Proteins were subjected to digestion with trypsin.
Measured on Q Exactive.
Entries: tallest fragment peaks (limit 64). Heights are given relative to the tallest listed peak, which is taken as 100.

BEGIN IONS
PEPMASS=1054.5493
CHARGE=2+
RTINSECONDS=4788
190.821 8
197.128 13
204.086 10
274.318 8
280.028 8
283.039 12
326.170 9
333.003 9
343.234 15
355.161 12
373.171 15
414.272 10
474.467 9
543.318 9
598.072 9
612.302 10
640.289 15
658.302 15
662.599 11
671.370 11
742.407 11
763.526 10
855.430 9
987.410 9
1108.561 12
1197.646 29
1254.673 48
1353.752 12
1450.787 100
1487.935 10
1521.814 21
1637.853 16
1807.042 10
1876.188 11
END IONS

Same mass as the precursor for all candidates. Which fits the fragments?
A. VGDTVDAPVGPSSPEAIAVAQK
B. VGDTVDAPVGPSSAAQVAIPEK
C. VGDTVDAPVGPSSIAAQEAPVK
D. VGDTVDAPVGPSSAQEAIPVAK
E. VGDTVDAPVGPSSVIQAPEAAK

Answer: C

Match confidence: 0.99
Fragment assignments: 343.234 y(3); 414.272 y(4); 543.318 y(5); 671.370 y(6); 742.407 y(7); 1197.646 y(12); 1254.673 y(13); 1353.752 y(14); 1450.787 y(15); 1521.814 y(16); 373.171 b(4); 658.302 b(7); 355.161 b(4)-H2O; 640.289 b(7)-H2O; 197.128 int(PV)